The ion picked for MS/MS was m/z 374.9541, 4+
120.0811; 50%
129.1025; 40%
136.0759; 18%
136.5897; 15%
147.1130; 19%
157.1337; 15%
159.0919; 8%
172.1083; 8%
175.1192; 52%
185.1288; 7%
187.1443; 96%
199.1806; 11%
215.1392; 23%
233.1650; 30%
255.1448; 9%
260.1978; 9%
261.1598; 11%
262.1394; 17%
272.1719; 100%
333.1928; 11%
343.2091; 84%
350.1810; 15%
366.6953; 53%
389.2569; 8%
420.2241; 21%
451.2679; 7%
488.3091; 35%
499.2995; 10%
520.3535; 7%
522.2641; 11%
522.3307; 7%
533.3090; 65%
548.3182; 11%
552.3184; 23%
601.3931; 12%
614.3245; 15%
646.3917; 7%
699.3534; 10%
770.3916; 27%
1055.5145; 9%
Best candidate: KIFYM[Oxidation]AIDGVAPR [99%]
Precursor error: +1.0 ppm
Matched intensity: 52%
Protein match: 5'-3' exoribonuclease 1 (XRN1, P22147)
Precursor neutral mass: 1495.787 Da
Order not fixed by the main ion series: K1-F3
Peaks accounted for: 175.12 [y1]; 272.17 [y2]; 136.59 [y2^2]; 343.21 [y3]; 172.11 [y3^2]; 499.30 [y5]; 614.32 [y6]; 389.26 [b3]; 552.32 [b4]; 699.35 [b5]; 350.18 [b5^2]; 770.39 [b6]; 1055.51 [b9]; 255.14 [y2-17]; 157.13 [int AI-28]; 185.13 [int AI]; 233.17 [int IF-28]; 261.16 [int IF]; 120.08 [Imm-F]; 136.08 [Imm-Y]

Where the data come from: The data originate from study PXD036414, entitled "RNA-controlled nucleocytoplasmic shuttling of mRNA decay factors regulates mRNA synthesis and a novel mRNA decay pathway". Biological source: Saccharomyces cerevisiae. Sample details: treatment: anti-FLAG pull-down (bait Xrn1-FLAG); extract: SDS-PAGE in-gel tryptic digest. Enzyme used for proteolysis: trypsin. The fragmentation method was HCD, and the measurements were made on Q Exactive.